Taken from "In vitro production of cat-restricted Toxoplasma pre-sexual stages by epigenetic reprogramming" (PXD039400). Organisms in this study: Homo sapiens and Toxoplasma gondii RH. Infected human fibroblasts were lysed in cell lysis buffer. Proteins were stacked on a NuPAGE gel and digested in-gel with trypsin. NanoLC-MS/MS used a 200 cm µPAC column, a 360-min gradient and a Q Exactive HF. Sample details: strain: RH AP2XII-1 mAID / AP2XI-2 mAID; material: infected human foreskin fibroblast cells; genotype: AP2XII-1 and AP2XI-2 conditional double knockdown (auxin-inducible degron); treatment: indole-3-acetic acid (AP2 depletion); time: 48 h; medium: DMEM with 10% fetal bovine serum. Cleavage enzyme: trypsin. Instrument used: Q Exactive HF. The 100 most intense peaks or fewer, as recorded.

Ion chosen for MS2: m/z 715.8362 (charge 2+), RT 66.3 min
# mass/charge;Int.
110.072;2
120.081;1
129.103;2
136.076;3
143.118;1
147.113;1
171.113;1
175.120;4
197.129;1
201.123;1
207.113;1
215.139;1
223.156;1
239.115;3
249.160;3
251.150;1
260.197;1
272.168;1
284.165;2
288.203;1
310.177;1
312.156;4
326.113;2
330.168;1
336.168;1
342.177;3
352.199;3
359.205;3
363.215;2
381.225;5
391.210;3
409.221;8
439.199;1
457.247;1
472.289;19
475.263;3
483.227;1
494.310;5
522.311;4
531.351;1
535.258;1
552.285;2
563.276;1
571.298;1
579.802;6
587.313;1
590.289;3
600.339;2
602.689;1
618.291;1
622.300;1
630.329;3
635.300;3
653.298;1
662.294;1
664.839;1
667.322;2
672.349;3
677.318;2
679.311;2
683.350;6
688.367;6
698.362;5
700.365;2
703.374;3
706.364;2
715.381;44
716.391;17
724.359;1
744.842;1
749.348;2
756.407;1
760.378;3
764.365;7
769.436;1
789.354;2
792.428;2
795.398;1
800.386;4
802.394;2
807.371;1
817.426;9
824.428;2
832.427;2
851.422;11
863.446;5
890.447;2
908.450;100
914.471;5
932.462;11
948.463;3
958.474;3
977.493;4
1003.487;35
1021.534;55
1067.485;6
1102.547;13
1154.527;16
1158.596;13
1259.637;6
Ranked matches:
1) LYSC(+57.02)DC(+57.02)TSLAIK | 90%
Formula: C60H99N15O21S2 | Monoisotopic mass: 1429.6581 Da | Precursor mass error: -0.2 ppm | Share of listed intensity explained: 6% | Bond coverage: 6 of 11 | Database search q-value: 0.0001 | Precursor neutral mass: 1429.658 Da
Ion assignments: y10 = 1154.527; y9 = 1067.485; a2 = 249.160; Y immonium = 136.076; y7 = 792.428; y1-H2O = 129.103; y1 = 147.113; y5 = 531.351; y2 = 260.197
Probably mixed in: GITHIGYTDLPSR, charge 2, m/z 715.38; its peaks: b2 = 171.113; y1 = 175.120; y3 = 359.205; b4 = 409.221; y4 = 472.289; y5 = 587.313; y6 = 688.367; y7 = 851.422; y8 = 908.450; y9 = 1021.534; y10 = 1158.596; y11 = 1259.637